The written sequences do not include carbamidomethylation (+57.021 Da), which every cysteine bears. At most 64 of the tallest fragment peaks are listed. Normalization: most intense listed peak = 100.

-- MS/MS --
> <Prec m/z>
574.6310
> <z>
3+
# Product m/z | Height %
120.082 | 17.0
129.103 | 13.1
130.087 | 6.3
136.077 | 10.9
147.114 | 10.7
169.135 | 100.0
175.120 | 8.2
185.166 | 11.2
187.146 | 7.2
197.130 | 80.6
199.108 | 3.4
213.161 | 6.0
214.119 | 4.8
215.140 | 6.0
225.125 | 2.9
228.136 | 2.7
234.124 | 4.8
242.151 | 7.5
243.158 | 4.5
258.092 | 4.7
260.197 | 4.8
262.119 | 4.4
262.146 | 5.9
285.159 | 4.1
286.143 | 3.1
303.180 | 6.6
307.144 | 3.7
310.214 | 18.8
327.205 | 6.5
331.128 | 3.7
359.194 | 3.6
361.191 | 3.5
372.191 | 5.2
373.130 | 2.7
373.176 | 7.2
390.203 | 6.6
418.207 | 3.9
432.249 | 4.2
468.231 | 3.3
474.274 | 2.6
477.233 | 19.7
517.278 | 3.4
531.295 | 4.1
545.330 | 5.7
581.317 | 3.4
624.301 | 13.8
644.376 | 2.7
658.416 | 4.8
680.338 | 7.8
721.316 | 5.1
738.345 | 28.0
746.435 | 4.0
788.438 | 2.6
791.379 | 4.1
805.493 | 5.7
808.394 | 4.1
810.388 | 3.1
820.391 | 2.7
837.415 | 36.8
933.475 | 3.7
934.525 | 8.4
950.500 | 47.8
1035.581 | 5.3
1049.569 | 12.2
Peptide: YAPCPLLVQYVDAGR
ID confidence: strong
Modifications: only the fixed ones
Error: +6.1 ppm
Share of listed intensity explained: 7%
Neutral mass: 1720.871 Da
Peak identities:
| m/z | ion |
|---|---|
| 175.120 | y1 |
| 303.180 | y3 |
| 418.207 | y4 |
| 517.278 | y5 |
| 680.338 | y6 |
| 808.394 | y7 |
| 791.379 | y7-NH3 |
| 136.077 | imm. Y |

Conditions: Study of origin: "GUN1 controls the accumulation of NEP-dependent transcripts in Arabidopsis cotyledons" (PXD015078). Species: Arabidopsis thaliana. Sample conditions: strain: Col-0; genotype: wild type; material: seedlings (cotyledons); treatment: lincomycin; time: 6 days after sowing; extract: soluble protein fraction. Cleavage enzyme: trypsin. Measured on Q Exactive.